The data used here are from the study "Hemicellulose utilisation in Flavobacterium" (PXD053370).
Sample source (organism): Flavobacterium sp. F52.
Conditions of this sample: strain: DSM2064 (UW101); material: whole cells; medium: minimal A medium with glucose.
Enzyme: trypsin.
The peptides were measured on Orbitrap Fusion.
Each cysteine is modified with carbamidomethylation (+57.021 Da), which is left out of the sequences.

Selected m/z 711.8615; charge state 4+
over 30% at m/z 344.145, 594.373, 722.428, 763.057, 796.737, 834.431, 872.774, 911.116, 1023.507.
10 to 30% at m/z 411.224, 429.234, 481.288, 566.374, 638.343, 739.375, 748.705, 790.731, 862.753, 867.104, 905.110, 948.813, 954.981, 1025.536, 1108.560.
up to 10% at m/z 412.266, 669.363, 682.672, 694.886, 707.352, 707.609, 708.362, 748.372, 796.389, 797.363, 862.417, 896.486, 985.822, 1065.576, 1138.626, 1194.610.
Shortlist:
- LDDITAGIHNNYELHLEQVEQHKK: near certain
Modifications: none
Elemental formula: C124H194N36O41
Mass error: -1.2 ppm
Residues whose order the peaks leave open: G7-I8, N10-E13, Q18-V19, E20-Q21, H22-K24
Identified fragments: 872.77 y22^3, 911.12 y23^3, 796.74 y20^3, 344.15 b3, 763.06 y19^3, 834.43 y21^3, 1023.51 y16^2, 948.81 prec^3, 739.38 y18^3, 954.98 y15^2, 638.34 y10^2, 1025.54 y8, 1108.56 y18^2, 669.36 y5, 682.67 y16^3, 896.49 y7, 707.61 prec-NH3^4, 1194.61 y20^2, 1138.63 y9, 707.35 prec-H2O^4, 412.27 y3, 694.89 y11^2